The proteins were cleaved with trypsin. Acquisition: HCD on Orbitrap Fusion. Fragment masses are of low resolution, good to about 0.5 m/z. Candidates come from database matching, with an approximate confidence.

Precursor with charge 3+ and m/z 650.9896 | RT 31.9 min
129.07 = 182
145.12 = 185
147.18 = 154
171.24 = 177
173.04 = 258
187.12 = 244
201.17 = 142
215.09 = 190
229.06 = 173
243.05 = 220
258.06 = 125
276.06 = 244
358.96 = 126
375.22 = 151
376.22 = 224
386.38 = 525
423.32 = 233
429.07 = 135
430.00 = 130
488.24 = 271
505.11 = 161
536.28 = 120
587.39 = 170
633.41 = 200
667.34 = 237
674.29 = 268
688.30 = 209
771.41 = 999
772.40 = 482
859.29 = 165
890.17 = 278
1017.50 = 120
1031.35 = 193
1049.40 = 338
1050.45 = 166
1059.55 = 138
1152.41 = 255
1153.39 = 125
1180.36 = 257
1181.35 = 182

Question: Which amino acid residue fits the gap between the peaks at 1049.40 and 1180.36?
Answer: The difference is 130.96, which corresponds to methionine (M), residue mass 131.04.

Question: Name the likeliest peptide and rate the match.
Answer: {"TAGSERDSSASMPSVIVTR": "99%"}

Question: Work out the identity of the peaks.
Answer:
a2	145.12
b2	173.04
y2-H2O	258.06
y2	276.06
y3	375.22
y7 2+	386.38
y4	488.24
y5	587.39
y6	674.29
y7	771.41
y7 isotope	772.40
y17 2+	890.17
b11-H2O	1031.35
b11	1049.40
b11 isotope	1050.45
b12	1180.36
b12 isotope	1181.35

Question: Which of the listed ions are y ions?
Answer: y2, y3, y4, y5, y6, y7 and y17.

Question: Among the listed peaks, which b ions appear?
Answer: b2, b11 and b12.

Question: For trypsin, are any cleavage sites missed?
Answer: n = 1; after R6.

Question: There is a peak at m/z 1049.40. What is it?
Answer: The ion at m/z 1049.40 is b11, corresponding to the first 11 residues (TAGSERDSSAS), charge 1+.